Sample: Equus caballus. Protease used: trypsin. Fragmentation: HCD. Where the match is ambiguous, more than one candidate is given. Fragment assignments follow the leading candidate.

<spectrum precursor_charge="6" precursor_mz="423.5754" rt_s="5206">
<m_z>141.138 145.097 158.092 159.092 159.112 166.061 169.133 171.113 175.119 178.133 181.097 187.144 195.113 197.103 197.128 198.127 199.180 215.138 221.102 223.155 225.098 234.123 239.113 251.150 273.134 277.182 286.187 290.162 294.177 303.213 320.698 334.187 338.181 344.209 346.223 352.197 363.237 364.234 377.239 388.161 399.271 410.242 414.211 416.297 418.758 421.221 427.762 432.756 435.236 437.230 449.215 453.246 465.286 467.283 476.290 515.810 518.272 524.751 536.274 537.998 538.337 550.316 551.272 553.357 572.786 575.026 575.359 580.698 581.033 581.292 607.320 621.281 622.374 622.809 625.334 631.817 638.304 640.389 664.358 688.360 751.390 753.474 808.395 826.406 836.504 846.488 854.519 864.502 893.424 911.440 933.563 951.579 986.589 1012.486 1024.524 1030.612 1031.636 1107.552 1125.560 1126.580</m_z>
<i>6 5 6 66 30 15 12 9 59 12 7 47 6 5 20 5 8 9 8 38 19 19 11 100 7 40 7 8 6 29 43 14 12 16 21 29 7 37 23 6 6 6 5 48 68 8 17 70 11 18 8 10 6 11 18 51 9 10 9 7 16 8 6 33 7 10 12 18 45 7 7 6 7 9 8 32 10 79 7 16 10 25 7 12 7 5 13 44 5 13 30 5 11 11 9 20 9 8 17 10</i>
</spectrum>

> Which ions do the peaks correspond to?
175.119 y1, 303.213 y2, 416.297 y3, 553.357 y4, 277.182 y4++, 640.389 y5, 320.698 y5++, 753.474 y6, 377.239 y6++, 854.519 y7, 427.762 y7++, 951.579 y8, 476.290 y8++, 215.138 b2, 352.197 b3, 453.246 b4, 625.334 b6, 826.406 b8, 1012.486 b9, 1125.560 b10, 631.817 b11++, 688.360 b12++, 158.092 y1-NH3, 286.187 y2-NH3, 399.271 y3-NH3, 622.374 y5-H2O, 836.504 y7-H2O, 418.758 y7-H2O++, 933.563 y8-H2O, 467.283 y8-H2O++, 1030.612 y9-H2O, 515.810 y9-H2O++, 197.128 b2-H2O, 334.187 b3-H2O, 435.236 b4-H2O, 607.320 b6-H2O, 808.395 b8-H2O, 1107.552 b10-H2O, 622.809 b11-H2O++, 187.144 a2, 195.113 internal-PP, 197.103 internal-SH-CO, 221.102 internal-HT-H2O, 223.155 internal-LH-CO, 225.098 internal-SH, 239.113 internal-HT, 251.150 internal-LH, 338.181 internal-LSH, 364.234 internal-LHL, 388.161 internal-SNW, 414.211 internal-NWL, 437.230 internal-WLH, 550.316 internal-WLHL, 551.272 internal-NWLH, 159.092 immonium W

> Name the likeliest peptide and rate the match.
TLHTTASNWLHLIPPTLSHLKR (prob. 99%)